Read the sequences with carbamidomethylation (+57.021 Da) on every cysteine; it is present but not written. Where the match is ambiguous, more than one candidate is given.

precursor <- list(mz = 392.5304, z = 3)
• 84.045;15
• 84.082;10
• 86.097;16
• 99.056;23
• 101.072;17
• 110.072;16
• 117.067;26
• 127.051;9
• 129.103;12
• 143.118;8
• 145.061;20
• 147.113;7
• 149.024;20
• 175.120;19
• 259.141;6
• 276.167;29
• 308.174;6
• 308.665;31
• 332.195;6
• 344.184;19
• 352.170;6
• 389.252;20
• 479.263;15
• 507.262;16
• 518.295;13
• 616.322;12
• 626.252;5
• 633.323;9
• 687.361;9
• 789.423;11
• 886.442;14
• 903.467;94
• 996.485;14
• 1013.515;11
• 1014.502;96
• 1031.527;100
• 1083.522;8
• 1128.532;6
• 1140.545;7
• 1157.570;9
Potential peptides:
1. GSQNRDEITR (99%)
Error: +0.3 ppm
Explained intensity: 71%
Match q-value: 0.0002
Protein: Chorismate synthase (aroC, A0A7H8UED6)
Position in protein: 256-265
Precursor neutral mass: 1174.569 Da
Assigned peaks:
mz,ion
84.045,immonium E-H2O
86.097,immonium L/I
101.072,immonium Q
117.067,a2
127.051,b2-H2O
145.061,b2
175.120,y1
259.141,y2-NH3
276.167,y2
344.184,EIT internal
389.252,y3
507.262,y8-H2O²⁺
518.295,y4
633.323,y5
789.423,y6
886.442,y7-NH3
903.467,y7
1013.515,y8-H2O
1014.502,y8-NH3
1031.527,y8

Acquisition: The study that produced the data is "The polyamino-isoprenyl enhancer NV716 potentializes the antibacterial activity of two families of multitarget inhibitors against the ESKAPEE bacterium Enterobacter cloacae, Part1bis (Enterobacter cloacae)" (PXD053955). Taxonomy: Enterobacter cloacae. Sample conditions: strain: ATCC 23355; material: cell lysate; extract: streptavidin enrichment of click-labelled proteins. enzyme=trypsin. Run on Q Exactive Plus. Note that fragments of known charge are reported as if singly charged.